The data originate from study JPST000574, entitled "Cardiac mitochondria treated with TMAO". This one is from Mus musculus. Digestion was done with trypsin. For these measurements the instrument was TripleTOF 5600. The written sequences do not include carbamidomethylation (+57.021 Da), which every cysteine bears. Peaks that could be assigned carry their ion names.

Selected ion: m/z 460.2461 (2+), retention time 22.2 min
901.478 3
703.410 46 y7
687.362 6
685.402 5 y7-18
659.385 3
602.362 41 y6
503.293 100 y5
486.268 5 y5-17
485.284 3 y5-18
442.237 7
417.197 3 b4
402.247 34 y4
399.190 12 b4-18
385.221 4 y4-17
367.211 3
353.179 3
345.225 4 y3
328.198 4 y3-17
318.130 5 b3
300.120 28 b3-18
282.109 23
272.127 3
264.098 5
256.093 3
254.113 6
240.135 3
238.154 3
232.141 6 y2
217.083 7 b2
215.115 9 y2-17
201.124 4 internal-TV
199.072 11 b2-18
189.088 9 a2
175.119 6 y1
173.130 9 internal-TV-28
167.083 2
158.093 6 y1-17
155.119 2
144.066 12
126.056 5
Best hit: DTTVTGLGR
How sure: 99%
Modifications: none | Formula: C37H66N12O15 | Monoisotopic mass: 918.4771 Da | Mass error: +0.6 ppm | Share of listed intensity explained: 80% | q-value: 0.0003 | Taxon: Mus musculus | Precursor neutral mass: 918.478 Da